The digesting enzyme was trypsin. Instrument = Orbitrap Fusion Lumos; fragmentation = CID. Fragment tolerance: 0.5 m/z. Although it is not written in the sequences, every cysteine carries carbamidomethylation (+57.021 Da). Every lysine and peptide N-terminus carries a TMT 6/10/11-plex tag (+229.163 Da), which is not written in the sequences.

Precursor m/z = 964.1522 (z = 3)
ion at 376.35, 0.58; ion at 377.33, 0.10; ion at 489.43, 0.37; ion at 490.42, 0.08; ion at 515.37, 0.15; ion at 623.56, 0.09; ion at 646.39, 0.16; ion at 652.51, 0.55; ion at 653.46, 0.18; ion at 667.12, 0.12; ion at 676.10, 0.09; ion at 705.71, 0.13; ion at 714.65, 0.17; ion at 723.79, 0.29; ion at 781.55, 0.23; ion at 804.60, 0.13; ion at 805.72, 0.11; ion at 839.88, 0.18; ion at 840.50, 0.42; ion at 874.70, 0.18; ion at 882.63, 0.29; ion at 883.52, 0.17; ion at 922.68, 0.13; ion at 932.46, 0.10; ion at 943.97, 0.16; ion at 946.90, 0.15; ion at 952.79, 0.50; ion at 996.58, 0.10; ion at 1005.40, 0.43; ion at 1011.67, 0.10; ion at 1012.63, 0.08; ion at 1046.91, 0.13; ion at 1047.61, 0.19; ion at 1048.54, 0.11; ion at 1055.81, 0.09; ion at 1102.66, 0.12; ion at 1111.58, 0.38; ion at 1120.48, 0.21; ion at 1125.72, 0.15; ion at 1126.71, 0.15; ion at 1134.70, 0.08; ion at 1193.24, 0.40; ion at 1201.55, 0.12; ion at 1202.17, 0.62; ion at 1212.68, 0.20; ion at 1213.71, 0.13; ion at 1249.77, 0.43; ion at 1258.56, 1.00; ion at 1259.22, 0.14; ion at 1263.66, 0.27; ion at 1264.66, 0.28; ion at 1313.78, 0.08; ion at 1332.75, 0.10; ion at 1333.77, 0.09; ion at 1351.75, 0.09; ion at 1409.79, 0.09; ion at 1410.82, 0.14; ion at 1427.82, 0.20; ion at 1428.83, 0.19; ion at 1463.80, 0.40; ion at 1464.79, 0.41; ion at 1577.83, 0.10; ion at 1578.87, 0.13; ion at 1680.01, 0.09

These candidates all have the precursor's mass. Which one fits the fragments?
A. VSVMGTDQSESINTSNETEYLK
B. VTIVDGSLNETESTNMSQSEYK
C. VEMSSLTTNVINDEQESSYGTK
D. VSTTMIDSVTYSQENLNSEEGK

A, which is VSVMGTDQSESINTSNETEYLK. Matched b and y ions per candidate: 20 for A, 2 for B, 2 for C and 5 for D.

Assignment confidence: firm, 99%
Peak identities: y1 376.35; y2 489.43; y3 652.51; y4 781.55; y5 882.63; y6 1011.67; y7 1125.72; y8 1212.68; y9 1313.78; y10 1427.82; y10^2 714.65; y14^2 922.68; b3 515.37; b4 646.39; b6 804.60; b8 1047.61; b9 1134.70; b10 1263.66; b11^2 676.10; b12 1463.80; b13 1577.83; b14^2 839.88; b17^2 1005.40; b18^2 1055.81; b20^2 1201.55; b21^2 1258.56; y10-H2O 1409.79; y10-NH3 1410.82; b11-H2O 1332.75; b11-H2O^2 667.12; b15-H2O^2 874.70; y1 isotope 377.33; y2 isotope 490.42; y3 isotope 653.46; b8 isotope 1048.54; y8 isotope 1213.71; b11-H2O isotope 1333.77; y10 isotope 1428.83; b12 isotope 1464.79; b13 isotope 1578.87